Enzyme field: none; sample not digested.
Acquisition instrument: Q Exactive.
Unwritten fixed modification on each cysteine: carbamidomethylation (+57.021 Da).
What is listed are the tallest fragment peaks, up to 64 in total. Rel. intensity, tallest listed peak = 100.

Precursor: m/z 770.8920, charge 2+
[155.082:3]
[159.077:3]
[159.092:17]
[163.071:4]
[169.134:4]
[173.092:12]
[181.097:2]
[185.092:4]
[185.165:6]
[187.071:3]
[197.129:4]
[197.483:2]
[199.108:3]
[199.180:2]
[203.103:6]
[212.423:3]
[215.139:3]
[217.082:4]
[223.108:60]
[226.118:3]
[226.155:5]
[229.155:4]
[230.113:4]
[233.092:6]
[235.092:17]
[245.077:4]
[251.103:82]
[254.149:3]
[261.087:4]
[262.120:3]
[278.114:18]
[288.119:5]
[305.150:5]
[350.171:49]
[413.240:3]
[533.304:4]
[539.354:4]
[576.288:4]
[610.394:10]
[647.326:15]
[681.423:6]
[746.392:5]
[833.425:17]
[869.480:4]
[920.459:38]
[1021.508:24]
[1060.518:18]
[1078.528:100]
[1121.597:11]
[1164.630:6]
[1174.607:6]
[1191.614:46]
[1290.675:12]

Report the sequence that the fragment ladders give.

A neutral mass of 1539.769 Da follows from the precursor at m/z 770.8920 with charge 2+.

y ions: C-terminus first, starting mass water plus a proton (19.018):
y2 163.071: +144.053 = perhaps G + S (order unknown)
y? 576.288: +413.217 = residues left unassigned
y? 647.326: +71.038 = A
y? 746.392: +99.066 = V
y? 833.425: +87.033 = S
y? 920.459: +87.034 = S
y? 1021.508: +101.049 = T
y? 1078.528: +57.020 = G
y? 1191.614: +113.086 = L/I
y? 1290.675: +99.061 = V
Subtracting the last y ion from MH+: 250.10 = perhaps S + Y (order unknown)

Reading from the N-terminal end, the b series starts at a proton (1.007):
b2 251.103: +250.096 = perhaps S + Y (order unknown)
b3 350.171: +99.068 = V
b? 1121.597: +771.426 = residues left unassigned

Given the precursor mass, the b ion at 1121.597 and the y ion at 576.288 break bonds that are 156.10 apart: R
Given the precursor mass, the b ion at 1121.597 and the y ion at 163.071 break bonds that are 257.12 apart: perhaps A + W, or E + Q (order unknown)

Combined: [250.096]VLGTSSVAR[257.12][144.053]. These steps give only the mass of each gap. L is written for L/I.

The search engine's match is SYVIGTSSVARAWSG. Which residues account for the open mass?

250.096: SY, 250.095 by calculation
257.12: AW, 257.116 by calculation
144.053: SG, 144.053 by calculation
Peptide mass: 1539.768 Da (calculated).

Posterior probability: 99%
Peak identities: 159.077 is int. GT, 159.092 is Imm-W, 163.071 is y2, 223.108 is a2, 233.092 is b2-H2O, 251.103 is b2, 350.171 is b3, 576.288 is y5, 647.326 is y6, 746.392 is y7, 833.425 is y8, 920.459 is y9, 1021.508 is y10, 1060.518 is y11-H2O, 1078.528 is y11, 1121.597 is b11, 1191.614 is y12, 1290.675 is y13